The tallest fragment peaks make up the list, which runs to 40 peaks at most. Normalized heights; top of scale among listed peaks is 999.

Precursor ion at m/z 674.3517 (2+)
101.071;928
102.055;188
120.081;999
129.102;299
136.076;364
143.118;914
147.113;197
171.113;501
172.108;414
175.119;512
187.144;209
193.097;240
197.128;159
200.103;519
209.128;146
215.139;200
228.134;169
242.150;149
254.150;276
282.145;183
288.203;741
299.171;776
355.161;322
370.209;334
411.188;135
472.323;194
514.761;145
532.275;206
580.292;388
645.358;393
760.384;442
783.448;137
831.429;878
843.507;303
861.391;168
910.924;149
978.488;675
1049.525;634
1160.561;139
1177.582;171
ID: AVQAFADLEDLR, 99%
Mods: none
Formula: C59H94N16O20
Precursor error: +4.3 ppm
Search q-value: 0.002
Measured neutral mass: 1346.689 Da
Fragment assignments:
101.07: Q immonium
102.06: E immonium
120.08: F immonium
143.12: a2
171.11: b2
172.11: int(QA-CO)
175.12: y1
200.10: int(QA)
228.13: int(VQ)
282.15: b3-NH3
288.20: y2
299.17: b3
370.21: b4
532.28: y4
580.29: y10-H2O++
645.36: y5
760.38: y6
978.49: y8
1049.53: y9
1160.56: y10-NH3
1177.58: y10

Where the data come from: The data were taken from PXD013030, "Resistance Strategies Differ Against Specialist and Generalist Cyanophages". Conditions of this sample: organism: Synechococcus; treatment: cyanophage infection. Protease for the digest: trypsin. Instrument: Q Exactive, HCD.